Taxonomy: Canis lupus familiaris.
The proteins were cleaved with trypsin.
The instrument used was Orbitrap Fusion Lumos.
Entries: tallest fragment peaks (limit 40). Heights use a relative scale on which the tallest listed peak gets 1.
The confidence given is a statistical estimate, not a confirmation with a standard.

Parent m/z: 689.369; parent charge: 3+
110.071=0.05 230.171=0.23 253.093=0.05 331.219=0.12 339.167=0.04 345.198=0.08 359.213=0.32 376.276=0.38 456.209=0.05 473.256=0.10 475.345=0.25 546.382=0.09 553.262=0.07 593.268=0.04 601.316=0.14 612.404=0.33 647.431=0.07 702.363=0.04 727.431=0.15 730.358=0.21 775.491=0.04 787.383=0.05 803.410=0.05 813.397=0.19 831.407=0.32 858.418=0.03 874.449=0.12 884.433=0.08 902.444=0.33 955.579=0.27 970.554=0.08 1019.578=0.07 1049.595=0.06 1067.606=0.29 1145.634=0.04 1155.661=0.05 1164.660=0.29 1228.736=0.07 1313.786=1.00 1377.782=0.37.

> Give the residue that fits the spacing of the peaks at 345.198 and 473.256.
The gap comes to 128.058. The residue that fits is glutamine (Q), residue mass 128.059.

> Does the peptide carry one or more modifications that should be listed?
Reportable modification: yes; a TMT 6/10/11-plex tag on the N-terminus and a TMT 6/10/11-plex tag on K15.

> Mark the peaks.
376.276 is y1, 475.345 is y2, 612.404 is y3, 727.431 is y4, 970.554 is y7, 1067.606 is y8, 1164.660 is y9, 345.198 is b1, 473.256 is b2, 601.316 is b3, 730.358 is b4, 831.407 is b5, 902.444 is b6, 1049.595 is y8-H2O, 813.397 is b5-H2O, 884.433 is b6-H2O, 787.383 is b13-H2O^2+, 702.363 is a4, 803.410 is a5, 874.449 is a6, 253.093 is internal-DH, 339.167 is internal-PPGS, 456.209 is internal-PGSVD, 553.262 is internal-PPGSVD, 593.268 is internal-PGSVDH, 110.071 is imm. H, 230.171 is tag ion

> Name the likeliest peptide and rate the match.
[+229.1629]-DQQETAPPGSVDHVK[+229.1629]
Confidence: 99%

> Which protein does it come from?
Cingulin (CGN, A7YH32), residues 299 to 313.

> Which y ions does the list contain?
y1, y2, y3, y4, y7, y8 and y9.

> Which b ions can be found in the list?
b1, b2, b3, b4, b5 and b6.